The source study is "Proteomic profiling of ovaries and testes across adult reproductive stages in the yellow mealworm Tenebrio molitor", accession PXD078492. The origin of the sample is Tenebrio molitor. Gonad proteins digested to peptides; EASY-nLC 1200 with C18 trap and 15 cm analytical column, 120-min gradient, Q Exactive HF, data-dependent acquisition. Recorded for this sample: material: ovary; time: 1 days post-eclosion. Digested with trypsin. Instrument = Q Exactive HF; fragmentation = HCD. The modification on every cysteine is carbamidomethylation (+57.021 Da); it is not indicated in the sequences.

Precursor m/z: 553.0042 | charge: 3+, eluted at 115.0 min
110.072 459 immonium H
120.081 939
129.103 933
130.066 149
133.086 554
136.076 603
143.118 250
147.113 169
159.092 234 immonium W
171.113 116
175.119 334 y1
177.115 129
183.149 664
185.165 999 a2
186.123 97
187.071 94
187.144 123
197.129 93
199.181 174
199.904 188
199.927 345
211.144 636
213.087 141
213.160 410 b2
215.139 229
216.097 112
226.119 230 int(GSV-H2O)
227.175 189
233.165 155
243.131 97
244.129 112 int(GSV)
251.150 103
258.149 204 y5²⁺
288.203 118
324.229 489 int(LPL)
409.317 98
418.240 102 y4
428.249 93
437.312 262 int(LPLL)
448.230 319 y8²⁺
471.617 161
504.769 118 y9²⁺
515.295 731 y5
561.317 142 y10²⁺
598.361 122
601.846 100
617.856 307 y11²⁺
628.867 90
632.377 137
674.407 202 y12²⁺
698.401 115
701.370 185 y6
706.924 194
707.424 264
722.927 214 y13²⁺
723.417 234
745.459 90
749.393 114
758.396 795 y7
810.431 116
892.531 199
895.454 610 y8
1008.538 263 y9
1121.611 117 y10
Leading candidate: VLPLLLLHGWPGSVR (confident)
PTMs: none
Calculated monoisotopic mass: 1655.9875 Da
Observed mass: 1655.991 Da
Residues the ladder does not order: V1-L2, G12-V14